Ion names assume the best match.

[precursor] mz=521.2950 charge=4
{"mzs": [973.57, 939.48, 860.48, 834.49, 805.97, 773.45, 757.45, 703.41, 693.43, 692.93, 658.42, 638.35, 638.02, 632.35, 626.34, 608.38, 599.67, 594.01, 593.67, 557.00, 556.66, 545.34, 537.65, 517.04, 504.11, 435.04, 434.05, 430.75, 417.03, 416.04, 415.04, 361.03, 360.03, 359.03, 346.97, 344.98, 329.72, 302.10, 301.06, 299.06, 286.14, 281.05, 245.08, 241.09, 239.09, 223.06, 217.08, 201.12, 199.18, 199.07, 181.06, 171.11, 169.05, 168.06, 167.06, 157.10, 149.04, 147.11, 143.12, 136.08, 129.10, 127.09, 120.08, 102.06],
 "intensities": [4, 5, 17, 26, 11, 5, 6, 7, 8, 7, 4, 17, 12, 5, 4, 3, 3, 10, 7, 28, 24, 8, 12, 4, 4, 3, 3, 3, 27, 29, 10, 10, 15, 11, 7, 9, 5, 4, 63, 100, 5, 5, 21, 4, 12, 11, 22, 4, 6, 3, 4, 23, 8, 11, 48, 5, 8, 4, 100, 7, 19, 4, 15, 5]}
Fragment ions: y1 +K at 147.11; y4 +IRE at 545.34; y5 +I at 658.42; y5 2+ at 329.72; y6 +D at 773.45; y7 +S at 860.48; y7 2+ at 430.75; y8 +I at 973.57; y12 2+ at 692.93; y13 2+ +E at 757.45; y14 2+ +P at 805.97; y14 3+ at 537.65; y15 2+ +G at 834.49; y15 3+ at 556.66; y16 3+ +E at 599.67; y17 3+ +D at 638.02; b2 +GI at 171.11; b3 +D at 286.14; y1-H2O at 129.10; a2 at 143.12; precursor-NH3 4+ at 517.04; internal DEG at 302.10; Imm-E at 102.06; y15 3+ 13C at 557.00; y17 3+ 13C at 638.35; y12 2+ 13C at 693.43
Call: GIDEGPEGLKLISDIIREK 99%
Modifications: none
Precursor error: +6.7 ppm
Matched intensity: 41%
From protein: Glycerol-3-phosphate dehydrogenase 1-like protein (GPD1L, Q8N335)
Organism: Homo sapiens
Stretches of unproven order: G1-I2, G8-L11, I16-E18

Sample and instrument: In terms of species, the sample is from Homo sapiens. Conditions of this sample: material: prostate tissue (FFPE radical prostatectomy); extract: whole cell protein extract, SAX fractionated; method: Super-SILAC spike-in reference, Q Exactive. The proteins had been digested by trypsin. Which fragmentation method? HCD.